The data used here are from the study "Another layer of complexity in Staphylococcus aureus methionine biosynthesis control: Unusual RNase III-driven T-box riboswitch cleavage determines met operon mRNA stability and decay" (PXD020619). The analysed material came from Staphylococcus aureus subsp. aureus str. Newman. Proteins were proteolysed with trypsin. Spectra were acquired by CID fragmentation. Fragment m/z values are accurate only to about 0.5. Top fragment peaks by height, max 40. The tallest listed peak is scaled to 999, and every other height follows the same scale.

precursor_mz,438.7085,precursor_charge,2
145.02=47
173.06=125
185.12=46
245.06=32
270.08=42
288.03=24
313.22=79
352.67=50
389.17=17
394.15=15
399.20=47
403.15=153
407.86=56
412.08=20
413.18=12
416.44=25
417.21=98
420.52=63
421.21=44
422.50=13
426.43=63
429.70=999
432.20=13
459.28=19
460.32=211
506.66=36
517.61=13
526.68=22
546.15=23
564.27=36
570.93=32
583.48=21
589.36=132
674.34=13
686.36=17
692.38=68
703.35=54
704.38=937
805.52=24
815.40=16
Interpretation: ATDEFQR(+10)
Estimated probability: 99%
PTMs: a heavy SILAC label on R7
Calculated mass: 875.4013 Da
Error: +1.3 ppm
Share of listed intensity explained: 83%
Bonds covered: 6 of 6
Protein's organism: Staphylococcus aureus
Order taken from the database: none
Fragment assignments: 173.06 b2, 185.12 y1, 270.08 b3-H2O, 288.03 b3, 313.22 y2, 352.67 y5^2, 399.20 b4-H2O, 403.15 y6^2, 417.21 b4, 429.70 parent-H2O^2, 460.32 y3, 564.27 b5, 589.36 y4, 674.34 b6-H2O, 686.36 y5-H2O, 692.38 b6, 704.38 y5, 805.52 y6